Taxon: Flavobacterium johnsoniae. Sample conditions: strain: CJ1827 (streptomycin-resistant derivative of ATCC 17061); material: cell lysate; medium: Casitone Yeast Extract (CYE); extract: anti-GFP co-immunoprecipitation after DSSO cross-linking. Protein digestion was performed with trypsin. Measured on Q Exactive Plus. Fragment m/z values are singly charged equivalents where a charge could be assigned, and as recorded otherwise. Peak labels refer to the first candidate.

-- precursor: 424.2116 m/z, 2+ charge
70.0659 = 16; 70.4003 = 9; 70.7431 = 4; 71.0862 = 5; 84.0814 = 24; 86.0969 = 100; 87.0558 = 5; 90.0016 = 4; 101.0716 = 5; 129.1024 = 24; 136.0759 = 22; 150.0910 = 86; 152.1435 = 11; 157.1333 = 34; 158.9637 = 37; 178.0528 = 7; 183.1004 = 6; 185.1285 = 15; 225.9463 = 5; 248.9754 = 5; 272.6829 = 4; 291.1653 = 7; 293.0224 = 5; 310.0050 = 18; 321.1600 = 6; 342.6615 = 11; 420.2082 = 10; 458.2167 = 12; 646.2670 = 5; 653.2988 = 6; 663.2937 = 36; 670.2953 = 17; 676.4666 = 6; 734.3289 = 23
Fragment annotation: y3 +GSK 291.1653, y4 +E 420.2082, y6 +NE 663.2937, y7 +A 734.3289, b2 +LA 185.1285, y1-18 129.1024, y6-17 646.2670, a2 157.1333, immonium K-17 84.0814, immonium L/I 86.0969, immonium N 87.0558
Putative peptide: LANEEGSK (firm, 99%)
PTMs: none; Theoretical neutral mass: 846.4083 Da; Precursor mass error: +0.4 ppm; Intensity explained: 48%; Bond coverage: 4 of 7; Protein's organism: Flavobacterium johnsoniae; Stretches of unproven order: N3-E4, G6-K8